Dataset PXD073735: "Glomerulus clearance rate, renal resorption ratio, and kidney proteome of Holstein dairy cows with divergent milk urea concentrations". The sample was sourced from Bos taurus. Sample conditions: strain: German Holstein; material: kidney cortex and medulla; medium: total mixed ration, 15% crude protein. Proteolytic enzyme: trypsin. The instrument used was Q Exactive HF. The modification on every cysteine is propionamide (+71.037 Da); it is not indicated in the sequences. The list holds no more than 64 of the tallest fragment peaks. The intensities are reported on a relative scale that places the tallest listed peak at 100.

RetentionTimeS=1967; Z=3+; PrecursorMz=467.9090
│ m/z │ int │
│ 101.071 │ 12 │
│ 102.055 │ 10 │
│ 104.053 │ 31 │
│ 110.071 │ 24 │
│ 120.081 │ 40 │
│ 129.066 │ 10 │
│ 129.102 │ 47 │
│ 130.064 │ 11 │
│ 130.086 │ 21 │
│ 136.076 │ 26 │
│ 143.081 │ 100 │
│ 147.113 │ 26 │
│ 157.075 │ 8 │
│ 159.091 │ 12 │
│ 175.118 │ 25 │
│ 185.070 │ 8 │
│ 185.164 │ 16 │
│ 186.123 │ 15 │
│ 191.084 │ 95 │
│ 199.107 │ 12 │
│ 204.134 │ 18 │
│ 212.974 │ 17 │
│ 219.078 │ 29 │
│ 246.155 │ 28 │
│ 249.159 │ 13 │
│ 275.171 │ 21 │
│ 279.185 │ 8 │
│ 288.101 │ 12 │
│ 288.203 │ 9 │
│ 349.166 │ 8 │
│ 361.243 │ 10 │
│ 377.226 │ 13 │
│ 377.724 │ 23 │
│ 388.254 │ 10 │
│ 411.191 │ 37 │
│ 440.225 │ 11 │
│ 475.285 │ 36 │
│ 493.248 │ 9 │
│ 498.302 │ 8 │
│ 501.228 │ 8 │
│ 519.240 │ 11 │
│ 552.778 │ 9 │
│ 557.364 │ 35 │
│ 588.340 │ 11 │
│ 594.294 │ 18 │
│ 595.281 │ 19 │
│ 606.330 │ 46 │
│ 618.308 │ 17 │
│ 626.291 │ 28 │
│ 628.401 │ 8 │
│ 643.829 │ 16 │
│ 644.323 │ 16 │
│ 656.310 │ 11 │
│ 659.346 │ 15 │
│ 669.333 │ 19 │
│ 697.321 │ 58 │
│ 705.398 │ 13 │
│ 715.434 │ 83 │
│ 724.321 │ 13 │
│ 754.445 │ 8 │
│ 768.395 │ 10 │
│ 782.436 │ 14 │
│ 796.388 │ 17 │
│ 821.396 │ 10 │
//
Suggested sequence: RPGEEGAVMSLAGK - near certain
PTMs: none
Elemental formula: C58H100N18O20S
Mass error: -2.2 ppm
Share of listed intensity explained: 32%
Source protein: Mitochondrial import receptor subunit TOM40 homolog (TOMM40, Q1LZB5)
Taxon: Bos taurus
Neutral mass: 1400.705 Da
Order not fixed by the main ion series: R1-E4, E5-G6
Fragment ions: 102.055 is imm. E | 104.053 is imm. M | 129.102 is y1-18 | 130.086 is y1-17 | 147.113 is y1 | 186.123 is y2-18 | 204.134 is y2 | 275.171 is y3 | 349.166 is b7^2+ | 388.254 is y4 | 440.225 is b4 | 475.285 is y5 | 606.330 is y6 | 626.291 is b6 | 669.333 is a7 | 697.321 is b7 | 705.398 is y7 | 768.395 is a8 | 796.388 is b8